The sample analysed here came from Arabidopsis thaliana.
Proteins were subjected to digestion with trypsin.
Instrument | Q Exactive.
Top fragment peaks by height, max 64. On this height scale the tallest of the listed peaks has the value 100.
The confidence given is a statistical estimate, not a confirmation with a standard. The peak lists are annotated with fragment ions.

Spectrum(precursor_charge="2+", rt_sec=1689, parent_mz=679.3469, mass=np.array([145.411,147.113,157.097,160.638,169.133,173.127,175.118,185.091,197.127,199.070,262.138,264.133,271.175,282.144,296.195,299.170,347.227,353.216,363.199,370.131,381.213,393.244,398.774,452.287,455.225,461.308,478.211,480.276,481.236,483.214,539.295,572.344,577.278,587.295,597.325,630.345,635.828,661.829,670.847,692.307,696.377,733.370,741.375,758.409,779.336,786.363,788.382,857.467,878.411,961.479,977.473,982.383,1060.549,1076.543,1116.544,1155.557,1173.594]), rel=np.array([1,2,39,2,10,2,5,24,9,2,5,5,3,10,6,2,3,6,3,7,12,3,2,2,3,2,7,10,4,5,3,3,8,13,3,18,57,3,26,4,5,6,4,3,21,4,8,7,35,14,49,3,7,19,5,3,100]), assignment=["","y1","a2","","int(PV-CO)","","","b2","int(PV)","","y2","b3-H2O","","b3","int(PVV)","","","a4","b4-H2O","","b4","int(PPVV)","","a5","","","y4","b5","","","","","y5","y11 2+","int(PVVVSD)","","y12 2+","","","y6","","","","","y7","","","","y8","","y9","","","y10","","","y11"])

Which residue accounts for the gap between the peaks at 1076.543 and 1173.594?
The interval measures 97.051 and matches proline (P), residue mass 97.053.

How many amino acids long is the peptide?
Its length is 13 residues.

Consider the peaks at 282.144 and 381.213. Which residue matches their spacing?
The distance between the peaks is 99.069, which fits the residue mass of valine (V), 99.068.

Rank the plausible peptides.
SPPVVVSDVSEDK [high]

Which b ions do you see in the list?
b2, b3, b4 and b5.

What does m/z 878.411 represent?
m/z 878.411 is identified as y8, representing the last 8 residues (VSDVSEDK), charge 1+.

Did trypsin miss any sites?
Missed cleavages: none.